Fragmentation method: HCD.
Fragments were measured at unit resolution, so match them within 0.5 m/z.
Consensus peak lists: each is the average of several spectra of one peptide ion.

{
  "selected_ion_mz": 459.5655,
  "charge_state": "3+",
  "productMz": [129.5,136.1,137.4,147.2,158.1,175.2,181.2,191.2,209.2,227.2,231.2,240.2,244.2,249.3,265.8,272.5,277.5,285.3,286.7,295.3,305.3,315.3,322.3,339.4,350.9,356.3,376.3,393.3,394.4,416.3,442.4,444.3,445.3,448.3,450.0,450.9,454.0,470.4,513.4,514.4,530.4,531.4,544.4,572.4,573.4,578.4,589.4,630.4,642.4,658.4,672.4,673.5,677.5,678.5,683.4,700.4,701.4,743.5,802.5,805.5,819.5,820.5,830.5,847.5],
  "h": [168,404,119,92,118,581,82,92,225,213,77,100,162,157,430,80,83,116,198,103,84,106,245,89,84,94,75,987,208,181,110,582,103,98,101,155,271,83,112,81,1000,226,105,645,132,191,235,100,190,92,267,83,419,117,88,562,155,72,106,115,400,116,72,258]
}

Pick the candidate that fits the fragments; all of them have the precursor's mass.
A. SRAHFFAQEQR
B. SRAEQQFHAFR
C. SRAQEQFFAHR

B

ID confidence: near certain
What each peak is:
- 175.2: y1
- 227.2: b2-NH3
- 244.2: b2
- 265.8: y4++
- 286.7: b5++
- 305.3: y2-NH3
- 315.3: b3
- 322.3: y2
- 339.4: y5++
- 350.9: b6++
- 376.3: y3-NH3
- 393.3: y3
- 394.4: y3 iso1
- 444.3: b4
- 445.3: b4 iso1
- 454.0: precursor-H2O+++
- 513.4: y4-NH3
- 530.4: y4
- 531.4: y4 iso1
- 572.4: b5
- 573.4: b5 iso1
- 677.5: y5
- 678.5: y5 iso1
- 700.4: b6
- 701.4: b6 iso1
- 805.5: y6
- 830.5: b7-NH3
- 847.5: b7